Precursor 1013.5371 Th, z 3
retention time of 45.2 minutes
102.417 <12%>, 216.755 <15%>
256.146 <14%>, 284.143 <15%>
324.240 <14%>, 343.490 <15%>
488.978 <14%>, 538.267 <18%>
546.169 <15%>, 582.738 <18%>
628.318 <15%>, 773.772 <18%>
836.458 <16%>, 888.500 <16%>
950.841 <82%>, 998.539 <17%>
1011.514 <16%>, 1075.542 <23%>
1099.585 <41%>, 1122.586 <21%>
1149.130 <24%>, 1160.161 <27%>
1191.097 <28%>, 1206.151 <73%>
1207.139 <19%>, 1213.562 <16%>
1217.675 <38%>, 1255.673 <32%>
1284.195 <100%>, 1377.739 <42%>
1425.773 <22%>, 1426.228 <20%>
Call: TSPWGVNVNAVEIRDVILPSALQDAMSR
Conf.: high
Next best: none
Modified residues: none
Monoisotopic mass: 3037.5655 Da
Mass error: +7.9 ppm
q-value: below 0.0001
From protein: Erythrocyte band 7 integral membrane protein (DEACI_0899, A0A8S0WHH0)
Precursor neutral mass: 3037.589 Da
Order not shown by the fragments: T1-S2, P3-W4, N9-I13, R14-L18, P19-R28
Assigned peaks: 1075.54 is y10; 538.27 is y10^2; 836.46 is y15^2; 1099.59 is y20^2; 1149.13 is y21^2; 1206.15 is y22^2; 1255.67 is y23^2; 1284.20 is y24^2; 1425.77 is y26^2; 950.84 is y26^3; 628.32 is b6; 998.54 is y18-NH3^2; 256.15 is int. PW-CO; 284.14 is int. PW

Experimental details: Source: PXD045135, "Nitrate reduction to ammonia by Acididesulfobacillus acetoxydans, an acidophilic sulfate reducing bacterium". Origin (species): Acididesulfobacillus acetoxydans. Acididesulfobacillus acetoxydans, an acidophilic sulfate reducer, was grown with nitrate or sulfate as electron acceptor to find enzymes of dissimilatory nitrate reduction to ammonium. Comparative proteomics of four biological replicates per condition was performed. Recorded for this sample: strain: DSM 29876; material: cells; medium: anoxic basal medium with glycerol and yeast extract; time: mid-exponential phase; treatment: nitrate as electron acceptor (20 mM nitrate). The enzyme used for digestion was trypsin. Data were collected with HCD fragmentation on Orbitrap Exploris 480.